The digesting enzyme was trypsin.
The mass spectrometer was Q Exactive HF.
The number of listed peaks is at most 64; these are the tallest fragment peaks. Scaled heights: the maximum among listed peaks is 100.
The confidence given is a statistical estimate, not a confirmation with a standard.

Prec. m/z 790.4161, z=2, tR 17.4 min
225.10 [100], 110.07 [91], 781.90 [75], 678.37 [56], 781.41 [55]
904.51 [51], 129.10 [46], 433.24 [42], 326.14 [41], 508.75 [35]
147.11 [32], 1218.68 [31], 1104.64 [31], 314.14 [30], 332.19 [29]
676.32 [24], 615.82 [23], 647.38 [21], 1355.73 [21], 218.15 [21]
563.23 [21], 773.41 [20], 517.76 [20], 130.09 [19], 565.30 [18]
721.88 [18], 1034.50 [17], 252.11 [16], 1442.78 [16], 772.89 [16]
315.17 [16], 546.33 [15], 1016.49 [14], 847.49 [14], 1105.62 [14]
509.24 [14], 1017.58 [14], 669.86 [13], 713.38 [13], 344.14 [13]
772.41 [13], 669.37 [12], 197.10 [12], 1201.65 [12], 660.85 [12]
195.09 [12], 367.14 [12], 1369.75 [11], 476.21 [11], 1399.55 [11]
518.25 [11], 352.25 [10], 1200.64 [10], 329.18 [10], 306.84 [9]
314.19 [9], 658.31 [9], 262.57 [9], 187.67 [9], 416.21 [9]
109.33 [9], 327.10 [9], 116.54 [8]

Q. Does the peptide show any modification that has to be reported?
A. No reportable modification.

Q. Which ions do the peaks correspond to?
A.
147.11,y1
218.15,y2
332.19,y3
433.24,y4
546.33,y5
647.38,y6
847.49,y8
904.51,y9
1104.64,y11
1218.68,y12
1355.73,y13
678.37,y13^2
1442.78,y14
721.88,y14^2
225.10,b2
476.21,b4
563.23,b5
676.32,b6
1034.50,b10
517.76,b10^2
129.10,y1-H2O
130.09,y1-NH3
314.19,y3-H2O
315.17,y3-NH3
416.21,y4-NH3
1201.65,y12-NH3
669.37,y13-H2O^2
669.86,y13-NH3^2
713.38,y14-NH3^2
344.14,b3-H2O
658.31,b6-H2O
1016.49,b10-H2O
508.75,b10-H2O^2
509.24,b10-NH3^2
565.30,b11-H2O^2
615.82,b12-H2O^2
197.10,a2
781.41,precursor-H2O^2
781.90,precursor-NH3^2
252.11,internal HN
329.18,internal LTN
110.07,imm H

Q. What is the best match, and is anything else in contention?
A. HSHNSIGTVTLTNAK
Confidence in the match: confident, 99%
Other contenders: none

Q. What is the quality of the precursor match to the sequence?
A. The mass error is +3.9 ppm, as the calculated m/z is 790.4130.

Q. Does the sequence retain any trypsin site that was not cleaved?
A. None were missed.

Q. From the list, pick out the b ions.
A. b2, b4, b5, b6 and b10.

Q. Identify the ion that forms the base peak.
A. The peak at m/z 225.10 is b2: the first 2 residues (HS), charge 1+.